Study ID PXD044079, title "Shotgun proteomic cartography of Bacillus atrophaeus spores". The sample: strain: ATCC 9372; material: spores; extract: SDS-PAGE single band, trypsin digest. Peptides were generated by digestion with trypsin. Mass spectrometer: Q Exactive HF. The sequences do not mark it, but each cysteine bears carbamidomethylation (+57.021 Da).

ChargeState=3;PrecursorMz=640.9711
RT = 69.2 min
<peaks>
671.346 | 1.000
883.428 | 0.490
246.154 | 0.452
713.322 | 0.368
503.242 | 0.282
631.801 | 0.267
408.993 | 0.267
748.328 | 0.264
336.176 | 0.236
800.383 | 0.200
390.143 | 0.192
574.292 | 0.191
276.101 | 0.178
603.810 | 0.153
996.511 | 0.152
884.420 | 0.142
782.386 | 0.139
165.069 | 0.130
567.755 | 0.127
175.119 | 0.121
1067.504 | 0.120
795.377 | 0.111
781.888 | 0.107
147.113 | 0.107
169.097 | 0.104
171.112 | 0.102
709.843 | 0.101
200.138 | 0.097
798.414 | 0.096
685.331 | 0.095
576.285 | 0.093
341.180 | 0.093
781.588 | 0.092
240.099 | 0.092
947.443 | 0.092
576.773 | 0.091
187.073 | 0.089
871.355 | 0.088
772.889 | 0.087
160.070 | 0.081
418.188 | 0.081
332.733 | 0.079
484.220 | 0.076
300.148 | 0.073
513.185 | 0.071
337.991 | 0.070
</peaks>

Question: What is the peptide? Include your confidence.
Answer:
1. M[Oxidation]QNIPKDMFEPAAADAR (prob. 99%)

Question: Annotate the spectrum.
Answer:
175.12	y1
246.15	y2
276.10	b2
336.18	y7^2
341.18	internal PKD
390.14	b3
574.29	y6
671.35	y7
709.84	y13^2
748.33	internal PKDMFE
782.39	y8-H2O
800.38	y8
947.44	y9

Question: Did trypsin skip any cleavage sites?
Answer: 1: after K6.